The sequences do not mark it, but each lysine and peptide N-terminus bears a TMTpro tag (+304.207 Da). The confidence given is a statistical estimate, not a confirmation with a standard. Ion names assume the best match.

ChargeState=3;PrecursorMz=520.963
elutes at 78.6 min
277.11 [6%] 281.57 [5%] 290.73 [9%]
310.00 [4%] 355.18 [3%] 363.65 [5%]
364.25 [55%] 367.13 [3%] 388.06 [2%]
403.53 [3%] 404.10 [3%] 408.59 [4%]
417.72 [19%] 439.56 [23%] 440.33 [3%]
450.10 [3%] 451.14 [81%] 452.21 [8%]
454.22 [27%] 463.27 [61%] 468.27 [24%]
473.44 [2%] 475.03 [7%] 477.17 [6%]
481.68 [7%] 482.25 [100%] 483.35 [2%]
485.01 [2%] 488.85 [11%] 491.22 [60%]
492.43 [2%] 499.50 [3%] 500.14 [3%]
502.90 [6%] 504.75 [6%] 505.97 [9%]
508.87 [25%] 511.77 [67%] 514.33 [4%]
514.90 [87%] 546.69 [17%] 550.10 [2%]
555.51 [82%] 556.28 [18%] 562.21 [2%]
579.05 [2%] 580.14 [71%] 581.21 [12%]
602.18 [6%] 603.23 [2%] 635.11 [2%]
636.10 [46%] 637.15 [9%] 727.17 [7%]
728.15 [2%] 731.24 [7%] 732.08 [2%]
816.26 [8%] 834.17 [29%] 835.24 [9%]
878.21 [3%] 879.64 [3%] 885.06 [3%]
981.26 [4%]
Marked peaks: {"451.14": "y1 +K", "580.14": "y2 +E", "290.73": "y2²⁺", "727.17": "y3 +F", "364.25": "y3²⁺", "463.27": "y5²⁺ +PT", "636.10": "b3 +TTE", "367.13": "b4²⁺ +P", "834.17": "b5 +T", "417.72": "b5²⁺", "981.26": "b6 +F", "491.22": "b6²⁺", "555.51": "b7²⁺ +E", "454.22": "y5-H2O²⁺", "816.26": "b5-H2O", "482.25": "b6-H2O²⁺", "546.69": "b7-H2O²⁺", "514.90": "p-H2O³⁺", "452.21": "y1 13C", "581.21": "y2 13C", "637.15": "b3 13C", "728.15": "y3 13C", "835.24": "b5 13C"}
Best candidate: TTEPTFEK, very likely, 95%
Molecular formula: C58[13C]14H115N11[15N]4O22
Explained intensity: 73%
Protein: Gp15.1 (15.1, B6V2Q5)
Location: 198-205
Taxon: Bacillus phage
Observed mass: 1559.867 Da
Order not fixed by the main ion series: T1-E3

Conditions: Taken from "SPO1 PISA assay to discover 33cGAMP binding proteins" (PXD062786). Taxonomy: Bacillus phage SPO1. Sample details: material: phage-infected cell lysate; extract: soluble protein after heat treatment (PISA); multiplexed conditions: buffer control, 3′3′-cGAMP 200 µM, 3′3′-cGG 200 µM; heat gradient 48–58 °C. For digestion, trypsin was used. Data were collected with CID fragmentation on Orbitrap Eclipse. Fragment masses are of low resolution, good to about 0.5 m/z.